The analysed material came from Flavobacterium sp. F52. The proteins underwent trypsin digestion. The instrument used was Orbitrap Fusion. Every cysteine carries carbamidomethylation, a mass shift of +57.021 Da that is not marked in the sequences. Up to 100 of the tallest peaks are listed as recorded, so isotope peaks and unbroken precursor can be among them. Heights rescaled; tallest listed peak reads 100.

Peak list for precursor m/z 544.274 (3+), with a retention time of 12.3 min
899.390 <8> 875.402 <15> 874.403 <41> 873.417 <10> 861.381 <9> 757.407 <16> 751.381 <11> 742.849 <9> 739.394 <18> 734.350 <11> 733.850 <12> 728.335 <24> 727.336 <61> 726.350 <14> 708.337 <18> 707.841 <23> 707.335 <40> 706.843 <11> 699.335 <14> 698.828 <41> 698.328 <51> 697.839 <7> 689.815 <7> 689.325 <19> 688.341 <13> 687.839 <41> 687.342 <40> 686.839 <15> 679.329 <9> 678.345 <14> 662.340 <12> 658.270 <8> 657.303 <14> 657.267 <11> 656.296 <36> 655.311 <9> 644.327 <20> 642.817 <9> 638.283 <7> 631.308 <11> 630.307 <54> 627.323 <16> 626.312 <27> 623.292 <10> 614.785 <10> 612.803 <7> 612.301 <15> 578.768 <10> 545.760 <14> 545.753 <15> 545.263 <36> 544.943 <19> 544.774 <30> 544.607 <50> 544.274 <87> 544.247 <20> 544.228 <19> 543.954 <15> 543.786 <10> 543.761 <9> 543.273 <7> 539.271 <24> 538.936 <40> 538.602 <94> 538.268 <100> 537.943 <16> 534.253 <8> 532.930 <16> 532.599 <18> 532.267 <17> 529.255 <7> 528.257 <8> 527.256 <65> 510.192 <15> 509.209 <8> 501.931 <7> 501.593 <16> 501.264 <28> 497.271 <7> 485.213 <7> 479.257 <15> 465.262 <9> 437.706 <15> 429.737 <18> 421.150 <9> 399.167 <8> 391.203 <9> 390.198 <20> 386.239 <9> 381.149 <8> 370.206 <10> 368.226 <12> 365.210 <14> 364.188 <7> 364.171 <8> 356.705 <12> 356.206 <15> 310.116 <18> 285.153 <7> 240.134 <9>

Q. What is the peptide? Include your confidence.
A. EKKEEIFAQ(+0.98)HGDAK
Confidence: almost certain, 99%

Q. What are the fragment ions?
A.
240.134,b2-18
310.116,int HGD
364.171,y7^2+
368.226,b3-18
370.206,b6-18^2+
381.149,int HGDA
386.239,b3
390.198,y4
391.203,y4 isotope
437.706,y8^2+
479.257,b8-18^2+
485.213,int FAQ(+0.98)H
497.271,b4-18
527.256,y5
528.257,y5 isotope
538.268,prec-18^3+
538.602,prec-18^3+ isotope
538.936,prec-18^3+ 2nd isotope
539.271,prec-18^3+ 3rd isotope
544.274,prec^3+
544.607,prec^3+ isotope
544.943,prec^3+ 2nd isotope
612.301,b10-18^2+
612.803,b10-18^2+ isotope
623.292,y11^2+
626.312,b5-18
638.283,y6-18
644.327,b5
656.296,y6
657.303,y6 isotope
687.342,y12^2+
687.839,y12^2+ isotope
688.341,y12^2+ 2nd isotope
698.328,b12-18^2+
698.828,b12-18^2+ isotope
699.335,b12-18^2+ 2nd isotope
707.335,b12^2+
707.841,b12^2+ isotope
708.337,b12^2+ 2nd isotope
727.336,y7
728.335,y7 isotope
733.850,b13-18^2+
734.350,b13-18^2+ isotope
739.394,b6-18
742.849,b13^2+
751.381,y13^2+
757.407,b6
874.403,y8
875.402,y8 isotope